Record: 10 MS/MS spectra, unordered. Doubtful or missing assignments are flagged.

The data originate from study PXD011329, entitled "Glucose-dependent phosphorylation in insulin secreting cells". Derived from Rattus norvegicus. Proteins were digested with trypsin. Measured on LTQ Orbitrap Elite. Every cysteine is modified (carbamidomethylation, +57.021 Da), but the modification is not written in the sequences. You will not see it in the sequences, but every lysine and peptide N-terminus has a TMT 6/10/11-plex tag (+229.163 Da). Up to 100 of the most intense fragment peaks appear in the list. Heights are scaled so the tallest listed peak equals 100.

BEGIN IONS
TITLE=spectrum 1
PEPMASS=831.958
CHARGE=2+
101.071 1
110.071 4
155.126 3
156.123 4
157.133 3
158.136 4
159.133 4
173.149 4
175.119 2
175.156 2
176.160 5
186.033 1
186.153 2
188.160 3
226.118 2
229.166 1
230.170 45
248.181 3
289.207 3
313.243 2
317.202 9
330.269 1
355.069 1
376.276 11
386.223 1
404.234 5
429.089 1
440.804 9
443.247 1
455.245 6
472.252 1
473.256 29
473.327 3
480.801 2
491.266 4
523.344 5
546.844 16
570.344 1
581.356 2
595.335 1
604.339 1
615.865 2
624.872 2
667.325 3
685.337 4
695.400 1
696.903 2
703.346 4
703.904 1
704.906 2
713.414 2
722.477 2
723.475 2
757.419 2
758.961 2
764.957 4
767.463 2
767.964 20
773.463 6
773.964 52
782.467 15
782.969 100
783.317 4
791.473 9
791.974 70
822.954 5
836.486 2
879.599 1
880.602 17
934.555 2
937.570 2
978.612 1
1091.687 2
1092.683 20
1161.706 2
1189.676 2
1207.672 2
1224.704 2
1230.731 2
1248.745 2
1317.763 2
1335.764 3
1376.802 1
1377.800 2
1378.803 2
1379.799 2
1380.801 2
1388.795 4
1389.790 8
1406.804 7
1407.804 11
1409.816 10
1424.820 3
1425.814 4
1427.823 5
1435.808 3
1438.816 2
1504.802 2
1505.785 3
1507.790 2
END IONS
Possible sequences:
* SSS(+79.97)PDKFK [0.99]
Mods: phosphorylation on S3; Calculated monoisotopic mass: 1661.8998 Da; Bonds covered: 6 of 7
Matched peaks:
mz,ion
230.170,tag ion
289.207,a1
317.202,b1
376.276,y1
386.223,b2-H2O
404.234,b2
473.256,b3-H3PO4
523.344,y2
546.844,y5²⁺
570.344,int PDK
581.356,y6-H3PO4²⁺
595.335,b7-H3PO4²⁺
624.872,y7-H3PO4²⁺
685.337,b5-H3PO4
782.969,parent-H3PO4²⁺
783.317,b5
822.954,parent-H2O²⁺
880.602,y3
1092.683,y5
1161.706,y6-H3PO4
1248.745,y7-H3PO4

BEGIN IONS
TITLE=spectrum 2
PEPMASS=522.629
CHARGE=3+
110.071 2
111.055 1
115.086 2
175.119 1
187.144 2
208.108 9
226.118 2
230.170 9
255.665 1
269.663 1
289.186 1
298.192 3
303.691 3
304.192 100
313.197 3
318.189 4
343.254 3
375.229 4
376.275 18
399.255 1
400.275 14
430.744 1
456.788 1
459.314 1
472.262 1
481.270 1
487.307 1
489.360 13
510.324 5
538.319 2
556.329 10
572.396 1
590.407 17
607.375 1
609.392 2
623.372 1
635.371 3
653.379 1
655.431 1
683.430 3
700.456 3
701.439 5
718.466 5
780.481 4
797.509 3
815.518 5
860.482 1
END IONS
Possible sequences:
* LGSS(+79.97)PPQTLK [0.99]
Mods: phosphorylation on S4; Calculated monoisotopic mass: 1564.8632 Da; Bonds covered: 9 of 9
Matched peaks:
mz,ion
230.170,tag ion
343.254,b1
376.275,y1
399.255,y5-H2O²⁺
400.275,b2
456.788,y6²⁺
459.314,a3
487.307,b3
489.360,y2
556.329,b4-H3PO4
572.396,y3-H2O
590.407,y3
653.379,b5-H3PO4
700.456,y4-H2O
701.439,y4-NH3
718.466,y4
797.509,y5-H2O
815.518,y5

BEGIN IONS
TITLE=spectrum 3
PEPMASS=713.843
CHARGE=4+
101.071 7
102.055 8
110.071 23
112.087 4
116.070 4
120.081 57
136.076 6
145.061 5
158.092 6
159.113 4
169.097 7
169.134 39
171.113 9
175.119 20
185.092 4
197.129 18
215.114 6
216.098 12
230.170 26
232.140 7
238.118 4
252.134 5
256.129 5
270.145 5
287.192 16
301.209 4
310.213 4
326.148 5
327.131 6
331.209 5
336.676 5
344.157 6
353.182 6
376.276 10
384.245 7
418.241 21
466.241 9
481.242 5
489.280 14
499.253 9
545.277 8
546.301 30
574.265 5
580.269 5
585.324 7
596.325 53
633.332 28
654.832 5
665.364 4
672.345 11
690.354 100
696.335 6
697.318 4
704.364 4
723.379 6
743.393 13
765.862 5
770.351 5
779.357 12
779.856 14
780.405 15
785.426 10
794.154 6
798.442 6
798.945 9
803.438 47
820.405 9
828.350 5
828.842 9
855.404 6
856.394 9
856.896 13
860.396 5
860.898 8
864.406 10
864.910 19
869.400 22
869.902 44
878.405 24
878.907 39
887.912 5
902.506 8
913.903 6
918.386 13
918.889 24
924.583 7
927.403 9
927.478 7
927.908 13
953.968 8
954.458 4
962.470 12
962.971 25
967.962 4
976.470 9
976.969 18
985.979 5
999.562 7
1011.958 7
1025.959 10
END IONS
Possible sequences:
* GPPDFSS(+79.97)DEEREPTPVLGSGASVGR [0.75]
* GPPDFS(+79.97)SDEEREPTPVLGSGASVGR [0.15]
* GPPDFSSDEEREPT(+79.97)PVLGSGASVGR [0.05]
Matched peaks for the leading candidate:
mz,ion
102.055,imm. E
112.087,imm. R-NH3
120.081,imm. F
145.061,int GS
158.092,y1-NH3
169.134,int PV-CO
171.113,int LG
175.119,y1
197.129,int PV
215.114,y2-NH3
216.098,int SGA
230.170,tag ion
232.140,y2
287.192,b1
310.213,int PVL
331.209,y3
336.676,y8-H2O²⁺
384.245,b2
418.241,y4
489.280,y5
546.301,y6
596.325,b4
633.332,y7
672.345,y8-H2O
690.354,y8
743.393,b5
779.357,b12-H3PO4²⁺
779.856,b12-H3PO4²⁺ M+1
785.426,y9-H2O
803.438,y9
828.350,b12²⁺
878.405,b14-H3PO4²⁺
878.907,b14-H3PO4²⁺ M+1
902.506,y10
918.386,b14-H2O²⁺
918.889,b14-NH3²⁺
927.403,b14²⁺
927.908,b14²⁺ M+1
962.971,y19-H3PO4²⁺
976.470,b16-H3PO4²⁺
976.969,b16-H3PO4²⁺ M+1
999.562,y11
1011.958,y19²⁺

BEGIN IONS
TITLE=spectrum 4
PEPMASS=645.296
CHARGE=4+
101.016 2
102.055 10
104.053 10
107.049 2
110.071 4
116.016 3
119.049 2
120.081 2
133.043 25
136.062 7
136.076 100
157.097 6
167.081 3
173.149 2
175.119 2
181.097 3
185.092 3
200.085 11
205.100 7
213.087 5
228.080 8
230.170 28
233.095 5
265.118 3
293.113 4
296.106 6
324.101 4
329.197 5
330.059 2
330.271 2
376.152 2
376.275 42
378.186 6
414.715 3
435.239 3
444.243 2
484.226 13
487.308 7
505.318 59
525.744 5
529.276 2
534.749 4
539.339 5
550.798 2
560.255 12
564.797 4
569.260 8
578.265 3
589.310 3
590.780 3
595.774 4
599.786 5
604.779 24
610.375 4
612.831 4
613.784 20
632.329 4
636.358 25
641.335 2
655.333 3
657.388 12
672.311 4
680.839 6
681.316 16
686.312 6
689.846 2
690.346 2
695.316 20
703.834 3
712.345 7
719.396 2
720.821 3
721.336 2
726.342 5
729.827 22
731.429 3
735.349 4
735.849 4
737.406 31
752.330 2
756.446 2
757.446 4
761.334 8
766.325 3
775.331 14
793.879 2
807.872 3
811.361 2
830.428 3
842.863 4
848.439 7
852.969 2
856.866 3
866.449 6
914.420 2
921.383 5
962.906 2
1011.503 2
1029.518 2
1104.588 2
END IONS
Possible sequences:
* TTRS(+79.97)PDTSAYCYETMEK [0.55]
* T(+79.97)TRSPDTSAYCYETMEK [0.35]
* TT(+79.97)RSPDTSAYCYETMEK [0.10]
Matched peaks for the leading candidate:
mz,ion
102.055,imm. E
104.053,imm. M
133.043,imm. C(cam)
136.076,imm. Y
185.092,int PD-CO
205.100,int TM-CO
213.087,int PD
230.170,tag ion
233.095,int TM
265.118,int YE-CO
293.113,int YE
296.106,int YC-CO
324.101,int YC
329.197,b4-H3PO4²⁺
376.275,y1
378.186,b4²⁺
435.239,b6-H3PO4²⁺
484.226,b6²⁺
487.308,y2-H2O
505.318,y2
525.744,b7-H2O²⁺
529.276,b8-H3PO4²⁺
534.749,b7²⁺
564.797,b9-H3PO4²⁺
569.260,b8-H2O²⁺
578.265,b8²⁺
604.779,b9-H2O²⁺
613.784,b9²⁺
636.358,y3
657.388,b4-H3PO4
686.312,b10-H2O²⁺
695.316,b10²⁺
719.396,y4-H2O
726.342,b11-H3PO4²⁺
737.406,y4
766.325,b11-H2O²⁺
775.331,b11²⁺
807.872,b12-H3PO4²⁺
848.439,y5-H2O
856.866,b12²⁺
866.449,y5
921.383,b13²⁺
962.906,b14-H2O²⁺
1011.503,y6-H2O
1029.518,y6

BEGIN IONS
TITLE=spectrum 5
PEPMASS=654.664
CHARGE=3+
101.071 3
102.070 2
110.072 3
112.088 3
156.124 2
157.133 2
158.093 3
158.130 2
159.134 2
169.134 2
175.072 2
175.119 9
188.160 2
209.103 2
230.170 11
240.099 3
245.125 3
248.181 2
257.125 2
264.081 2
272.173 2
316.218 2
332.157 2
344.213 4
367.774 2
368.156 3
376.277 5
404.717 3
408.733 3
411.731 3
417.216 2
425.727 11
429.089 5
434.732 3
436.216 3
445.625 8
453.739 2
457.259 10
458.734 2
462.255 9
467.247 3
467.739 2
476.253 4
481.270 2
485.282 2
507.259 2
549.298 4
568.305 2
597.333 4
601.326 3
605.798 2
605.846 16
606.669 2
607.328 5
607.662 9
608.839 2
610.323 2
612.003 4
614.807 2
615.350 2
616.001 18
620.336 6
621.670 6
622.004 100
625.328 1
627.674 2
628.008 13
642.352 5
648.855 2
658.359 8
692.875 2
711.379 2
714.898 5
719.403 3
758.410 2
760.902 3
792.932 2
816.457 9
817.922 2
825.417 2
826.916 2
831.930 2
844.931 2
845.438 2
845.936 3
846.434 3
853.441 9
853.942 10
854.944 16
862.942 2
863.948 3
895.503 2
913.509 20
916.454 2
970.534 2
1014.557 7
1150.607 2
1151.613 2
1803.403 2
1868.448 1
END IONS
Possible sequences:
* NHSGS(+79.97)RTPPVALSSSR [0.90]
* NHSGSRT(+79.97)PPVALSSSR [0.10]
Mods: phosphorylation on S5; Calculated monoisotopic mass: 1960.9683 Da; Bonds covered: 12 of 15
Matched peaks for the leading candidate:
mz,ion
110.072,imm. H
112.088,imm. R-NH3
158.093,y1-NH3
175.072,int SS
175.119,y1
230.170,tag ion
245.125,y2-NH3
316.218,a1
332.157,y3-NH3
344.213,b1
408.733,y8²⁺
425.727,b6-H3PO4²⁺
436.216,y4
457.259,y9²⁺
476.253,b7-H3PO4²⁺
481.270,b2
549.298,y5
568.305,b3
597.333,a4
620.336,y6
622.004,parent-H3PO4³⁺
625.328,b4
648.855,y13-H3PO4²⁺
658.359,b11-H3PO4²⁺
714.898,b12-H3PO4²⁺
719.403,y7
758.410,b13-H3PO4²⁺
760.902,y15-H3PO4²⁺
816.457,y8
895.503,y9-H2O
913.509,y9
1014.557,y10

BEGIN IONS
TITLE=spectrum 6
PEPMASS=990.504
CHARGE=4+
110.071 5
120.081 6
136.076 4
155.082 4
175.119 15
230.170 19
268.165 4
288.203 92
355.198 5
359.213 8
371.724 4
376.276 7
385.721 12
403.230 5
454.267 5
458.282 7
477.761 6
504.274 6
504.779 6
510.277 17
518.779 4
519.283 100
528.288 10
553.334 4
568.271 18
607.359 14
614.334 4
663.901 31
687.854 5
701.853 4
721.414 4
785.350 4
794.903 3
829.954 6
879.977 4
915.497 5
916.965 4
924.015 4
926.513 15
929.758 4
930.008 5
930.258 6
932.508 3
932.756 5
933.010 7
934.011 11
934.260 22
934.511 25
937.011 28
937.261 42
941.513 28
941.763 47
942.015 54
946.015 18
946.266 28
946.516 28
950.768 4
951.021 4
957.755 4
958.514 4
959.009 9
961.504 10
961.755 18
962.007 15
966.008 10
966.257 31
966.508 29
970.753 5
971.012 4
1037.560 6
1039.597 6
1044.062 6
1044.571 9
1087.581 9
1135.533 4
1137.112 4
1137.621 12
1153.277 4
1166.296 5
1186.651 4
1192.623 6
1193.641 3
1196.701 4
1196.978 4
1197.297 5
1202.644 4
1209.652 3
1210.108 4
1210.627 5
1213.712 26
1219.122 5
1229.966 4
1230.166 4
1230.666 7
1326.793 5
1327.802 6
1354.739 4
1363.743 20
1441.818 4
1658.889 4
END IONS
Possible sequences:
* EVS(+79.97)SRPST(+79.97)PGLSVVSGISATSEDIPNKIEDLR [0.45]
* EVSS(+79.97)RPST(+79.97)PGLSVVSGISATSEDIPNKIEDLR [0.40]
* anything else [0.15]
Matched peaks for the leading candidate:
mz,ion
175.119,y1
230.170,tag ion
268.165,int PGL
288.203,y2
355.198,int PGLS
359.213,b1
385.721,b5-H3PO4²⁺
403.230,y3
454.267,int PGLSV
458.282,b2
477.761,b7-H3PO4²⁺
553.334,int PGLSVV
568.271,b8-H3PO4²⁺
607.359,y8²⁺
614.334,b4-H3PO4
663.901,y9²⁺
701.853,b11-H3PO4²⁺
721.414,y10²⁺
785.350,b12-H2O²⁺
794.903,b13-H3PO4²⁺
879.977,y13²⁺
915.497,y14²⁺
926.513,int PNKIED
959.009,y15²⁺
966.008,parent-H3PO4⁴⁺
966.257,parent-H3PO4⁴⁺ M+1
966.508,parent-H3PO4⁴⁺ M+2
1044.062,y17²⁺
1044.571,y17²⁺ M+1
1087.581,y18²⁺
1135.533,b8-H3PO4
1137.112,y19²⁺
1186.651,y20²⁺
1213.712,y8
1230.166,y21²⁺
1230.666,y21²⁺ M+1
1326.793,y9
1327.802,y9 M+1
1354.739,y24-H2O²⁺
1363.743,y24²⁺
1441.818,y10

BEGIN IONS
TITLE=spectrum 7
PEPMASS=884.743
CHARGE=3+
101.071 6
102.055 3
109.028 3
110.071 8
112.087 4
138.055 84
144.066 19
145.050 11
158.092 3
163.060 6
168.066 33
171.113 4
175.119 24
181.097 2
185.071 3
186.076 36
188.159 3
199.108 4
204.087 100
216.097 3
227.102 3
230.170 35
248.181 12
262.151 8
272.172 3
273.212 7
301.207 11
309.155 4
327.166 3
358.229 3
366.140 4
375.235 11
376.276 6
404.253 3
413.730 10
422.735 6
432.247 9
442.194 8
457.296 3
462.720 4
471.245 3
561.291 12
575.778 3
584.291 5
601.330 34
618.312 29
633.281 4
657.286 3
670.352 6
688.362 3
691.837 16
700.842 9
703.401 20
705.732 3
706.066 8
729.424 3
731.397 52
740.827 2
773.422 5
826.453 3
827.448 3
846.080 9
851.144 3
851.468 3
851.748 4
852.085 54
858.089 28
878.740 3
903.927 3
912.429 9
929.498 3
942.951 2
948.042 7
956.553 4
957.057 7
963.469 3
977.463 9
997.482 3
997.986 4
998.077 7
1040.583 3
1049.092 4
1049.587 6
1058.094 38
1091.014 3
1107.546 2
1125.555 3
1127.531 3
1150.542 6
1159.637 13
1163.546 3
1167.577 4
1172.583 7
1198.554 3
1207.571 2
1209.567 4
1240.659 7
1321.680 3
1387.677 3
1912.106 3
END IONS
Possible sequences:
* AMEGIPTQDSQPEDRS(+79.97)PELSR [0.99]
Mods: phosphorylation on S16; Calculated monoisotopic mass: 2651.2101 Da; Bonds covered: 14 of 20
Matched peaks:
mz,ion
101.071,imm. Q
102.055,imm. E
112.087,imm. R-NH3
158.092,y1-NH3
175.119,y1
230.170,tag ion
262.151,y2
273.212,a1
301.207,b1
309.155,int PTQ-H2O
327.166,int PTQ
375.235,y3
404.253,a2
413.730,y7-H3PO4²⁺
432.247,b2
442.194,int PTQD
462.720,y7²⁺
471.245,y8-H3PO4²⁺
561.291,b3
584.291,y10-H3PO4²⁺
601.330,y5
618.312,b4
633.281,y10²⁺
657.286,int PTQDSQ
670.352,y6-H3PO4
691.837,y12-H3PO4²⁺
703.401,a5
731.397,b5
740.827,y12²⁺
826.453,y7-H3PO4
852.085,parent-H3PO4³⁺
878.740,parent-H2O³⁺
912.429,y16-H3PO4²⁺
929.498,b7
942.951,b15²⁺
977.463,b16-H3PO4²⁺
997.482,y18-H3PO4²⁺
997.986,y18-H3PO4²⁺ M+1
1127.531,y20-H3PO4²⁺
1167.577,y10-H3PO4
1172.583,b9
1387.677,b11

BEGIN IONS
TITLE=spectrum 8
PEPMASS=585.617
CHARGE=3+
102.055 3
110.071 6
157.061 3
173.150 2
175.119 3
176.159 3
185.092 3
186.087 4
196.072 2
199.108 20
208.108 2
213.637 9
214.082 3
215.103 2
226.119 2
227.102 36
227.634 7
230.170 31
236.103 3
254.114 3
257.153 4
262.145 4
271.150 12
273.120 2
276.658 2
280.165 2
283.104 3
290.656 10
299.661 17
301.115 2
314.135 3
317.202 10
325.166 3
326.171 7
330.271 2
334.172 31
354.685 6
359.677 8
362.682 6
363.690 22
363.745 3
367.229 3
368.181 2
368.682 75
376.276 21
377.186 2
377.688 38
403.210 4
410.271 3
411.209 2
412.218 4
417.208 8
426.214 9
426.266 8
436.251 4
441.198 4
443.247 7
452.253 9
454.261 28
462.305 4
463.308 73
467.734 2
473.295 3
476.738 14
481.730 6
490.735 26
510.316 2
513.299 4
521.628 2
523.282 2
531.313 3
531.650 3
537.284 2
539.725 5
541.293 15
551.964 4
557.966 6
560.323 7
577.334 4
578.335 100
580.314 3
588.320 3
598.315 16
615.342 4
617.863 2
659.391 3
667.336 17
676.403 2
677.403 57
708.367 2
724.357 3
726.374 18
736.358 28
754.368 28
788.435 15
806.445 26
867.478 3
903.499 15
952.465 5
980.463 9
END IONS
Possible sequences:
* SHSGS(+79.97)SPEVDSK [0.85]
* SHSGSS(+79.97)PEVDSK [0.15]
Mods: phosphorylation on S5; Calculated monoisotopic mass: 1753.8290 Da; Bonds covered: 10 of 11
Matched peaks for the leading candidate:
mz,ion
102.055,imm. E
110.071,imm. H
185.092,int SP
199.108,int PE-CO
215.103,int VD
227.102,int PE
227.634,b2²⁺
230.170,tag ion
262.145,b3-H2O²⁺
271.150,b3²⁺
290.656,b4-H2O²⁺
299.661,b4²⁺
314.135,int SPE
317.202,b1
326.171,int PEV
334.172,b5-H3PO4²⁺
376.276,y1
377.688,b6-H3PO4²⁺
426.214,b7-H3PO4²⁺
426.266,a2
436.251,b2-H2O
441.198,int PEVD
443.247,y6-H2O²⁺
452.253,y6²⁺
454.261,b2
463.308,y2
490.735,b8-H3PO4²⁺
513.299,a3
523.282,b3-H2O
539.725,b8²⁺
541.293,b3
560.323,y3-H2O
578.335,y3
598.315,b4
659.391,y4-H2O
667.336,b5-H3PO4
677.403,y4
754.368,b6-H3PO4
788.435,y5-H2O
806.445,y5
903.499,y6
980.463,b8-H3PO4

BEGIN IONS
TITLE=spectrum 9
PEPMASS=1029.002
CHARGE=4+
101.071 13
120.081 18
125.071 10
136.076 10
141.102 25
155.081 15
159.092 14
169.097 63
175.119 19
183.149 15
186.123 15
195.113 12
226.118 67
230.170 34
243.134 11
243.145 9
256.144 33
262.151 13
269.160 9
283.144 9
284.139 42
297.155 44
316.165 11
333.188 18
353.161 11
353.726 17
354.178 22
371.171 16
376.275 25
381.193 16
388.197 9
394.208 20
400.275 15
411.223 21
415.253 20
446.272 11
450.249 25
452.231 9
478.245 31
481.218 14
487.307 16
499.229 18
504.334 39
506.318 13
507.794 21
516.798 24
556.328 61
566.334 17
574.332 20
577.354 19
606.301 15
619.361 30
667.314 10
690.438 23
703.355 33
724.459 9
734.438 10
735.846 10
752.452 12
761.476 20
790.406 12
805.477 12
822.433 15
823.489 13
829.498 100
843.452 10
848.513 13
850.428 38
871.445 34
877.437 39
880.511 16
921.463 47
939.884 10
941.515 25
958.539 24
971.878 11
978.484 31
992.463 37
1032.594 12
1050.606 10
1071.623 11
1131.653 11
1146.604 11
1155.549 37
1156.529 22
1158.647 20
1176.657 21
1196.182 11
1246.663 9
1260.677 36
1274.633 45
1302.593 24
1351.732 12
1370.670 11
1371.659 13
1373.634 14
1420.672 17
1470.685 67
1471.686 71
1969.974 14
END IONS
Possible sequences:
* GISS(+79.97)PVAGPAQPPPWPQPAPWSQPAFYDSSEQIASR [0.98]
Mods: phosphorylation on S4; Calculated monoisotopic mass: 4111.9672 Da; Bonds covered: 18 of 35
Matched peaks:
mz,ion
101.071,imm. Q
120.081,imm. F
136.076,imm. Y
159.092,imm. W
175.119,y1
226.118,int AGP
230.170,tag ion
262.151,y2
297.155,int PAQ
316.165,y3-NH3
333.188,y3
353.161,int PWS-H2O
354.178,int GPAQ
371.171,int PWS
381.193,int PPW
394.208,int PAQP
400.275,b2
446.272,y4
452.231,int PAPW
478.245,int PPPW
487.307,b3
499.229,int PWSQ
556.328,b4-H3PO4
574.332,y5
606.301,int PPWPQ
703.355,int PPPWPQ
735.846,y13²⁺
752.452,b6-H3PO4
790.406,y7
822.433,a6
823.489,b7-H3PO4
850.428,b6
877.437,y8
880.511,b8-H3PO4
921.463,b7
978.484,b8
992.463,y9
1176.657,b11-H3PO4
1274.633,b11
1302.593,y11
1371.659,y24²⁺
1373.634,y12
1470.685,y13
1471.686,y13 M+1

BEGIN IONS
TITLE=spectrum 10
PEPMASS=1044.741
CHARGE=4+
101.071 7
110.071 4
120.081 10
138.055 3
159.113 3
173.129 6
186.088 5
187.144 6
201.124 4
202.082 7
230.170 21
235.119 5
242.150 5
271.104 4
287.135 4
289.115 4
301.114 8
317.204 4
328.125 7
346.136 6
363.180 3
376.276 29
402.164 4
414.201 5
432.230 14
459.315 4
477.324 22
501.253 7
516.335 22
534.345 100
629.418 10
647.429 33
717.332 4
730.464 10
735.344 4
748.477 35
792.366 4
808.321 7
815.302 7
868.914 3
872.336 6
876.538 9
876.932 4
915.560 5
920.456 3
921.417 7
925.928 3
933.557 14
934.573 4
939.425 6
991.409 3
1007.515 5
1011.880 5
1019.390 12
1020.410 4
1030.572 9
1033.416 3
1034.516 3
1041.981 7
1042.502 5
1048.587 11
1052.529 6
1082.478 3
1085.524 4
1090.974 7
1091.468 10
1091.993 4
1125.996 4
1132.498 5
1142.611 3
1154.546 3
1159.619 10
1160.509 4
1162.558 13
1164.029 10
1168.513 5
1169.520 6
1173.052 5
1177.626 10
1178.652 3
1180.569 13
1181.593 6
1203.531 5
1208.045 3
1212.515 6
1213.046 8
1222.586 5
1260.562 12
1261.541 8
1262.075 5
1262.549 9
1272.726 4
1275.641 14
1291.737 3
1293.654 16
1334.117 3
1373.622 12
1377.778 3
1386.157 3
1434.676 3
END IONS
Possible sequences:
* SDS(+79.97)SEGFLQLPHQDSQDSSSVGSNSLEDGQTLGTK [0.60]
* SDSSEGFLQLPHQDS(+79.97)QDSSSVGSNSLEDGQTLGTK [0.20]
* SDSS(+79.97)EGFLQLPHQDSQDSSSVGSNSLEDGQTLGTK [0.10]
Matched peaks for the leading candidate:
mz,ion
101.071,imm. Q
110.071,imm. H
120.081,imm. F
173.129,int SL-CO
186.088,int GQ
201.124,int SL
202.082,int SN
230.170,tag ion
235.119,int PH
242.150,int LQ
271.104,int SNS-H2O
287.135,int GQT
289.115,int SNS
301.114,int DGQ
317.204,b1
346.136,int GSNS
363.180,int PHQ
376.276,y1
402.164,int DGQT
432.230,b2
459.315,y2-H2O
477.324,y2
501.253,b3-H3PO4
516.335,y3-H2O
534.345,y3
629.418,y4-H2O
647.429,y4
717.332,b5-H3PO4
730.464,y5-H2O
748.477,y5
815.302,b5
876.538,y6
876.932,b14-H3PO4²⁺
921.417,b7-H3PO4
933.557,y7
1019.390,b7
1030.572,y8-H2O
1041.981,b17-H3PO4²⁺
1048.587,y8
1090.974,b17²⁺
1091.468,b17²⁺ M+1
1159.619,y9-H2O
1162.558,b9-H3PO4
1177.626,y9
1212.515,b20-H2O²⁺
1262.549,b21-NH3²⁺
1275.641,b10-H3PO4
1373.622,b10